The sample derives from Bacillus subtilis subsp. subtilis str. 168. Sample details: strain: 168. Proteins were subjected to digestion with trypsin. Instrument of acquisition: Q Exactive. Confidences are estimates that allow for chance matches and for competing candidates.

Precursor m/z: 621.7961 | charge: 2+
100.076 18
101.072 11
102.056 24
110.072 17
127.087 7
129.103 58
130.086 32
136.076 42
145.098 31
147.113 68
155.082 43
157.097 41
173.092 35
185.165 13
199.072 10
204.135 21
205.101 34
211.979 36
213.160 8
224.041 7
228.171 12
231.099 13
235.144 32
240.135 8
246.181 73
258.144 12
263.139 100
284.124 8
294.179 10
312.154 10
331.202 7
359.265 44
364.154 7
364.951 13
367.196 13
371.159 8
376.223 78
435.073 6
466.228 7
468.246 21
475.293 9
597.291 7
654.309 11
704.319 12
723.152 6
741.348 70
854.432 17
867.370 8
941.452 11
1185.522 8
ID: ATESISGETYGK
Estimated confidence: high, 99%
Runners-up: none
Modifications: none
Elemental formula: C52H83N13O22
Theoretical neutral mass: 1241.5776 Da
Precursor mass error: +0.1 ppm
Bonds covered: 10 of 11
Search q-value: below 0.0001
Protein: Alanine--tRNA ligase (alaS, O34526)
Location: 256-267
Fragment ions:
100.076 18 ?
101.072 11 ?
102.056 24 Imm-E
110.072 17 ?
127.087 7 ?
129.103 58 y1-H2O
130.086 32 y1-NH3
136.076 42 Imm-Y
145.098 31 a2
147.113 68 y1
155.082 43 b2-H2O
157.097 41 ?
173.092 35 b2
185.165 13 ?
199.072 10 ?
204.135 21 y2
205.101 34 ?
211.979 36 ?
213.160 8 ?
224.041 7 ?
228.171 12 ?
231.099 13 ?
235.144 32 ?
240.135 8 internal ISG-H2O
246.181 73 ?
258.144 12 internal ISG
263.139 100 ?
284.124 8 b3-H2O
294.179 10 ?
312.154 10 ?
331.202 7 ?
359.265 44 ?
364.154 7 ?
364.951 13 ?
367.196 13 y3
371.159 8 b4-H2O
376.223 78 ?
435.073 6 ?
466.228 7 ?
468.246 21 y4
475.293 9 ?
597.291 7 y5
654.309 11 y6
704.319 12 ?
723.152 6 ?
741.348 70 y7
854.432 17 y8
867.370 8 ?
941.452 11 y9
1185.522 8 ?